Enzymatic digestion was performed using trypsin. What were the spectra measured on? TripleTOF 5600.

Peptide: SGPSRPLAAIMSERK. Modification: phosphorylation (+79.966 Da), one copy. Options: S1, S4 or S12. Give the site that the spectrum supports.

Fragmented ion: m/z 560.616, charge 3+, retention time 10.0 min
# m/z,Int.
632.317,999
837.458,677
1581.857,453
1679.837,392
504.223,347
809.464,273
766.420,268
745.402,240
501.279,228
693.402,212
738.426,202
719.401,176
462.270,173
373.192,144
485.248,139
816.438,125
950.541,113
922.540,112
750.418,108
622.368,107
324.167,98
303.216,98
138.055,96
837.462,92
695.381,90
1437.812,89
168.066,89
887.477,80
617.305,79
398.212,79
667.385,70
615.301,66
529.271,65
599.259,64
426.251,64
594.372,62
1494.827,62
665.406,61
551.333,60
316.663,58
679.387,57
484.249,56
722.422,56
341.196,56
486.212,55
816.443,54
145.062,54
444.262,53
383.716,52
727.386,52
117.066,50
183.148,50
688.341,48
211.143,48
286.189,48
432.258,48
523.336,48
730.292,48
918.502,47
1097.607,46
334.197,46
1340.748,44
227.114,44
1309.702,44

The modified site is S12, giving SGPSRPLAAIMS(ph)ERK. The signal assigned to b(5) at 485.248, b(8) at 766.420 and b(9) at 837.458 is compatible with S12 and not with S4. The site that agrees with b(5) at 485.248, b(8) at 766.420 and b(9) at 837.458 is S12 and not S1.

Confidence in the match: 99%
Annotation: 632.32 (y(5)-H3PO4); 837.46 (b(9)); 1679.84 (prec); 809.46 (a(9)); 766.42 (b(8)); 745.40 (y(6)-H3PO4); 501.28 (y(4)-H3PO4); 738.43 (a(8)); 719.40 (y(13)-H3PO4 2+); 485.25 (b(5)); 816.44 (y(7)-H3PO4); 950.54 (b(10)); 622.37 (internal PSRPLA); 303.22 (y(2)); 695.38 (b(7)); 1437.81 (y(13)-H3PO4); 887.48 (y(8)-H3PO4); 398.21 (internal GPSR); 667.39 (a(7)); 599.26 (y(4)); 1494.83 (y(14)-H3PO4); 551.33 (internal PSRPL); 316.66 (y(5)-H3PO4 2+); 341.20 (internal PSR); 145.06 (b(2)); 383.72 (b(8) 2+); 117.07 (a(2)); 183.15 (internal PL-CO); 211.14 (internal PL); 286.19 (y(2)-NH3); 432.26 (y(3)); 730.29 (y(5)); 1097.61 (y(10)-H3PO4); 1340.75 (y(12)-H3PO4)